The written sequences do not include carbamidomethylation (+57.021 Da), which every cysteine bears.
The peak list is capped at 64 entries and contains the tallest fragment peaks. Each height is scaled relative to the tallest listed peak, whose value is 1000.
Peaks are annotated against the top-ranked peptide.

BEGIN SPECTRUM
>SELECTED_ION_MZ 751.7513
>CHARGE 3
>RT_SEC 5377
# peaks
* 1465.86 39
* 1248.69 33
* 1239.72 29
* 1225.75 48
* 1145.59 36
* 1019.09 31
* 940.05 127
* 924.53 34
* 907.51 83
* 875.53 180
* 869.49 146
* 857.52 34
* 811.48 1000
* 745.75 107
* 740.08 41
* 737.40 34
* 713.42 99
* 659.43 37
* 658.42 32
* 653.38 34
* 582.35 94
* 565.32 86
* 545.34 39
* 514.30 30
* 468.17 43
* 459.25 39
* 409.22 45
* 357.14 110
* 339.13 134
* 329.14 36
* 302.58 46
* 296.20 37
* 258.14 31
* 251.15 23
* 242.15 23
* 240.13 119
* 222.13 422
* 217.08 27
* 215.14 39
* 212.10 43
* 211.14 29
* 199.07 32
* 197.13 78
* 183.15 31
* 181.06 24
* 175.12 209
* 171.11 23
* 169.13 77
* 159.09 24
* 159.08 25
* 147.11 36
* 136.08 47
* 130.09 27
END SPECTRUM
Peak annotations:
175.12 y1
582.35 y5
653.38 y6
924.53 y9
713.42 y14²⁺
811.48 y16²⁺
875.53 y17²⁺
940.05 y18²⁺
1019.09 y20²⁺
217.08 b2
1145.59 b11
565.32 y5-NH3
737.40 y7-NH3
907.51 y9-NH3
199.07 b2-H2O
357.14 b4-H2O
745.75 prec-H2O³⁺
159.08 internal GT
169.13 internal PV-CO
171.11 internal VA
197.13 internal PV
215.14 internal LT
240.13 internal EK-H2O
242.15 internal IAG
258.14 internal EK
296.20 internal PVV
514.30 internal PVVAF
Interpretation: ESGTEKPVVAFIAGLTAPPGRR
Confidence: probable
Alternative assignments: -
Molecular formula: C100H165N29O30
Calculated mass: 2252.2277 Da
Mass error: +1.9 ppm
Explained intensity: 65%
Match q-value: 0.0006
Protein's organism: Cajanus cajan

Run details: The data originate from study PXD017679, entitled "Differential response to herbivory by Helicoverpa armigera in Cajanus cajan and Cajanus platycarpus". This one is from Cajanus cajan. Leaf proteomes of pod borer susceptible Cajanus cajan and resistant wild relative Cajanus platycarpus are compared after Helicoverpa armigera herbivory. The design likely includes control and herbivore-fed leaves at time points such as 96 h. Proteolysis was carried out with trypsin. The measurements were made on Q Exactive HF.